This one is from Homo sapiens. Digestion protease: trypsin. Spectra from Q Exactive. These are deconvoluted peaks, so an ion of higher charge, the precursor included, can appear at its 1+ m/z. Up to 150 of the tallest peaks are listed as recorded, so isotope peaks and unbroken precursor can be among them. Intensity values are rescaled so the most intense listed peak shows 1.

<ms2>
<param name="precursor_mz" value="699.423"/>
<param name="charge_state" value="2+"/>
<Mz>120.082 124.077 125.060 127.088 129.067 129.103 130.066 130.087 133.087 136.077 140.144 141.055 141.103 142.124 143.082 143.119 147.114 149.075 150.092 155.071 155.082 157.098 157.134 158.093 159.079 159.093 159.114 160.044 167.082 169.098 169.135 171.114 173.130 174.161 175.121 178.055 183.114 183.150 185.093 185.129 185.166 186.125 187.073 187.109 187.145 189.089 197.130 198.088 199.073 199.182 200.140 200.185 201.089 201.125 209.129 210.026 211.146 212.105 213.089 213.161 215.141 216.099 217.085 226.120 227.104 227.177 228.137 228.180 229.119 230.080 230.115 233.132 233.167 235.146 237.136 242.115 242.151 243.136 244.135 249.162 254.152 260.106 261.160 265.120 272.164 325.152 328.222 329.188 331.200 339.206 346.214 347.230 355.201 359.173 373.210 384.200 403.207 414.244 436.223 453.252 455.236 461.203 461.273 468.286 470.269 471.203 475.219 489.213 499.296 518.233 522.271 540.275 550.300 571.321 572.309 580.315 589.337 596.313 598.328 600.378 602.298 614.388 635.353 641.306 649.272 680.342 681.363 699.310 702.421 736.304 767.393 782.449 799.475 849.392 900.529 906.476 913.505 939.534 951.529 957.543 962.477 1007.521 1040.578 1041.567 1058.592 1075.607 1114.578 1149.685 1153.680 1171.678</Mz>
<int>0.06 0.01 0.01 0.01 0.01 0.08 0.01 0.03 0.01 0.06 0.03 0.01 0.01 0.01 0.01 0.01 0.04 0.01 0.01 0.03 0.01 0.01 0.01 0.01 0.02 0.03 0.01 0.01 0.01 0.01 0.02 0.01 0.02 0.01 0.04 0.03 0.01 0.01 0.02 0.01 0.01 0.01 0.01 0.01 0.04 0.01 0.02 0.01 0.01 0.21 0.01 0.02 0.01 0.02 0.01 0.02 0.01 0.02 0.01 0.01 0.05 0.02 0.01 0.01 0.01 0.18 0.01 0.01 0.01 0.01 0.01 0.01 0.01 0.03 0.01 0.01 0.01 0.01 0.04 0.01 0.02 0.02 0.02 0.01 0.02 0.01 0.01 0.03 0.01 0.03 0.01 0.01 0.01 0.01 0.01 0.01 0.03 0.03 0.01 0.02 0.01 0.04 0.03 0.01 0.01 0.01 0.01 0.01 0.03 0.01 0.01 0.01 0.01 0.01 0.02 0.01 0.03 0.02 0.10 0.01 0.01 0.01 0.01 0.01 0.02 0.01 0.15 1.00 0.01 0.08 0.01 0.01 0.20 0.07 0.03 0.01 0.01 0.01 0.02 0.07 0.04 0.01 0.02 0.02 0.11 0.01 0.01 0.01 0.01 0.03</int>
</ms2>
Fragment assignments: 147.114 -> y1 +K, 347.230 -> y3 +SL, 461.273 -> y4 +N, 589.337 -> y5 +Q, 702.421 -> y6 +L, 799.475 -> y7 +P, 900.529 -> y8 +T, 957.543 -> y9 +G, 1058.592 -> y10 +T, 1171.678 -> y11 +I, 227.177 -> b2 +LL, 129.103 -> y1-H2O, 130.087 -> y1-NH3, 571.321 -> y5-H2O, 572.309 -> y5-NH3, 782.449 -> y7-NH3, 939.534 -> y9-H2O, 470.269 -> y9-H2O++, 1040.578 -> y10-H2O, 1041.567 -> y10-NH3, 1153.680 -> y11-H2O, 199.182 -> a2, 254.152 -> ITG-H2O internal, 272.164 -> ITG internal, 339.206 -> PLQ internal, 373.210 -> ITGT internal, 453.252 -> PLQN internal, 200.185 -> a2 13C, 228.180 -> b2 13C
Plausible peptides:
- LLITGTPLQNSLK (prob. 0.99)
PTMs: none
Calculated monoisotopic mass: 1396.8290 Da
Backbone bonds with an ion: 10 of 12
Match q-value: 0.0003
Order taken from the database: S11-L12